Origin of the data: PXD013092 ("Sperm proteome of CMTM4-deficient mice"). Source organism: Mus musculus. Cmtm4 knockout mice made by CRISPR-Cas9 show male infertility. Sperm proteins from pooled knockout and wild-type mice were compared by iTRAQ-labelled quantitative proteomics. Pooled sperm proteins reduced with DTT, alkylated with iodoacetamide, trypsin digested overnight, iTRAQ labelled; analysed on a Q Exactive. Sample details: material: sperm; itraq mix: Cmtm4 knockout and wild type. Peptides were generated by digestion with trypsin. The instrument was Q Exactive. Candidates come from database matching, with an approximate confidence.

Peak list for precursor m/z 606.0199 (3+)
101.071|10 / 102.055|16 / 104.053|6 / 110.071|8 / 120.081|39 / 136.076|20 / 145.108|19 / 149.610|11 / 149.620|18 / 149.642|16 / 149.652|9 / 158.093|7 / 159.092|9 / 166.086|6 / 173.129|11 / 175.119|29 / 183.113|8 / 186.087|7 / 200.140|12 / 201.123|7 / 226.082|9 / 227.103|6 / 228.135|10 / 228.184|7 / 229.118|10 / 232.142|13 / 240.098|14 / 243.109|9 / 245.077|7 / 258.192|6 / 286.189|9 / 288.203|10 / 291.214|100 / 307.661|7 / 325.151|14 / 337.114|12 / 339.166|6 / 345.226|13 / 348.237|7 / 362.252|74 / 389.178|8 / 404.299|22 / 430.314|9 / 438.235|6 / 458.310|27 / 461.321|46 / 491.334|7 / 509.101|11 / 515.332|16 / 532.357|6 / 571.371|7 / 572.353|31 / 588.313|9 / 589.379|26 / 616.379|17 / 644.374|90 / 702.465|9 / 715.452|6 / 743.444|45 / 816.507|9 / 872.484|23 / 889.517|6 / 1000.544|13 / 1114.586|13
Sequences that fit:
#1 [+144.1021]-SLLGEVEQNLQVAK[+144.1021] 99%
Mods: an iTRAQ 4-plex tag on the N-terminus and an iTRAQ 4-plex tag on K14
Elemental formula: C74[13C]6H138N20[15N]2O25
Monoisotopic mass: 1815.0345 Da
Precursor mass error: +1.8 ppm
Explained intensity: 64%
Measured neutral mass: 1815.038 Da
What each peak is: 291.214 = y1 +K[+144.1021]; 362.252 = y2 +A; 461.321 = y3 +V; 589.379 = y4 +Q; 702.465 = y5 +L; 816.507 = y6 +N; 232.142 = b1 +[+144.1021]-S; 345.226 = b2 +L; 458.310 = b3 +L; 515.332 = b4 +G; 644.374 = b5 +E; 743.444 = b6 +V; 872.484 = b7 +E; 1000.544 = b8 +Q; 1114.586 = b9 +N; 571.371 = y4-H2O; 572.353 = y4-NH3; 430.314 = a3; 616.379 = a5; 715.452 = a6; 200.140 = int. NL-CO; 201.123 = int. EV-CO; 228.135 = int. NL; 229.118 = int. EV; 243.109 = int. QN; 101.071 = immonium Q; 102.055 = immonium E; 145.108 = whole tag